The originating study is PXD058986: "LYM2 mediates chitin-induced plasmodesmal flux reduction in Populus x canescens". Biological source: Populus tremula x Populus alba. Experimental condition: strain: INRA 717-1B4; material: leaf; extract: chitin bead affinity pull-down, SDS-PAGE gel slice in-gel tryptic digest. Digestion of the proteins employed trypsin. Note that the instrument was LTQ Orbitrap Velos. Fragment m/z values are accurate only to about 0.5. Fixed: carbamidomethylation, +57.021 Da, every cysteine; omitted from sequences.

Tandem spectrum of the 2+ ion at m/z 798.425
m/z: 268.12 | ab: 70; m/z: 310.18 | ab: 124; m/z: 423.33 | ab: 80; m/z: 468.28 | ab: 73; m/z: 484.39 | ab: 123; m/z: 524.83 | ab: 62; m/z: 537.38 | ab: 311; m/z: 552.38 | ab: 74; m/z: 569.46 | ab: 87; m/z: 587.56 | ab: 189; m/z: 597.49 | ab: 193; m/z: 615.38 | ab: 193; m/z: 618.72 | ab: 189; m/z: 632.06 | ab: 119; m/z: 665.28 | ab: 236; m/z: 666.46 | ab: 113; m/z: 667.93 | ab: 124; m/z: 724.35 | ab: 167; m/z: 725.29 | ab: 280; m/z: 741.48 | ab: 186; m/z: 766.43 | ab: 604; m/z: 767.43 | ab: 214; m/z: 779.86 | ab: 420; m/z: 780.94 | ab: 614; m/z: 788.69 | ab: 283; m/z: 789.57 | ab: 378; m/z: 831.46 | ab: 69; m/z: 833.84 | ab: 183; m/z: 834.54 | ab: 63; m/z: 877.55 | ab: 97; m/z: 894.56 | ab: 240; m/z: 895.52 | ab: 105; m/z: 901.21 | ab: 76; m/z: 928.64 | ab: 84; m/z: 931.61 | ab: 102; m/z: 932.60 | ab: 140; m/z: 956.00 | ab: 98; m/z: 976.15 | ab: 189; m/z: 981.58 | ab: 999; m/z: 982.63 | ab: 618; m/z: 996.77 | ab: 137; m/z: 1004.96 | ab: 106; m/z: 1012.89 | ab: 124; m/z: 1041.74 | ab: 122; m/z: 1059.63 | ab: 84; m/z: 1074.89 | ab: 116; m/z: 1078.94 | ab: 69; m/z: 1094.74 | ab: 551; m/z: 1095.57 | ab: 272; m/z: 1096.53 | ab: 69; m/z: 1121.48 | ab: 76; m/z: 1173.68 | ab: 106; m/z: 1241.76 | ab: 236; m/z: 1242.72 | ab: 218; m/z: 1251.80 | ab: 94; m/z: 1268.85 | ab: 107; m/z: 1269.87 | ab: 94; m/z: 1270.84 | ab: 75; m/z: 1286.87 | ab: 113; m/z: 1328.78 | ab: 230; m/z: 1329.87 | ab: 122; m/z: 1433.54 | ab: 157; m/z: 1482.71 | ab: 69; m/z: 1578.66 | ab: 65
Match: GPLSFLSQTQNLYK
Estimated probability: 99%
Close rivals: n/a
Molecular formula: C73H114N18O22
Monoisotopic mass: 1594.8355 Da
Share of listed intensity explained: 53%
Backbone bonds with an ion: 10 of 13
Observed mass: 1594.835 Da
Stretches of unproven order: G1-L3, Y13-K14
Labelled peaks: y8 (981.58); y8 M+1 (982.63); y6 (766.43); y9 (1094.74); parent-H2O^2 (789.57); y4 (537.38); y9 M+1 (1095.57); y7 (894.56); y10 (1241.76); y11 (1328.78); y10 M+1 (1242.72); y6 M+1 (767.43); b6 (615.38); b6-H2O (597.49); y2 (310.18); b5-H2O (484.39); y11 M+1 (1329.87); b12 (1286.87); b11 (1173.68); y7 M+1 (895.52); b9 (931.61); y7-NH3 (877.55); b10 (1059.63); y3 (423.33); b3 (268.12)